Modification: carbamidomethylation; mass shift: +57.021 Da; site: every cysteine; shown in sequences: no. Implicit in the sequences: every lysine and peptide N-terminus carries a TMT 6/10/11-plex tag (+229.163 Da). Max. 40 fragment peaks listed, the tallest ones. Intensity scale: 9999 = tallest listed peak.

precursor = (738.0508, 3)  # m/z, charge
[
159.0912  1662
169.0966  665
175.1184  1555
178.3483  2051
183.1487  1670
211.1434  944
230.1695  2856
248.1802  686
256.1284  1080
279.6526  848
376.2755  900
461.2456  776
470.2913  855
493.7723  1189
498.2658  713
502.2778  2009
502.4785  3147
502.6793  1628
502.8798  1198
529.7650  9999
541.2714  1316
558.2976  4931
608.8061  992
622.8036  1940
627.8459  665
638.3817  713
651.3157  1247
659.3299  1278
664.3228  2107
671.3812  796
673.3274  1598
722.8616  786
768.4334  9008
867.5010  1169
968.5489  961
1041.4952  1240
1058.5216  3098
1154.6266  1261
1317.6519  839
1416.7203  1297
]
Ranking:
#1 TRPACQDWTVPLPASAGR, probability 0.90
Modifications: only the fixed ones; Calculated monoisotopic mass: 2211.1422 Da; Share of listed intensity explained: 73%; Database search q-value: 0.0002; Observed mass: 2211.131 Da; Order not shown by the fragments: T1-D7, A14-G17
Interpreted peaks: 159.0912 -> immonium W, 169.0966 -> internal-PA, 175.1184 -> y1+, 183.1487 -> internal-PL-CO, 211.1434 -> internal-PL, 230.1695 -> whole tag, 256.1284 -> internal-PAS, 279.6526 -> y6++, 461.2456 -> y5+, 470.2913 -> b2-NH3+, 529.7650 -> b7++, 541.2714 -> y6-NH3+, 558.2976 -> y6+, 622.8036 -> b8++, 638.3817 -> b4-NH3+, 664.3228 -> b9-H2O++, 671.3812 -> y7+, 673.3274 -> b9++, 722.8616 -> b10++, 768.4334 -> y8+, 867.5010 -> y9+, 968.5489 -> y10+, 1041.4952 -> b7-NH3+, 1058.5216 -> b7+, 1154.6266 -> y11+

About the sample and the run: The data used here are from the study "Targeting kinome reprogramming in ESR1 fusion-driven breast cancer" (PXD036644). The study's record names Homo sapiens and Mus musculus. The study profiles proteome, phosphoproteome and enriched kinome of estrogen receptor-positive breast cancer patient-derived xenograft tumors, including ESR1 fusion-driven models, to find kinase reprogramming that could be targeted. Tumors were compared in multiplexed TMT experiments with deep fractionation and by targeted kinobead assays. Recorded for this sample: material: patient-derived xenograft tumor; clinical group: ER-positive breast cancer; fraction: 04. The proteins were cleaved with trypsin. Acquired on LTQ Orbitrap with HCD.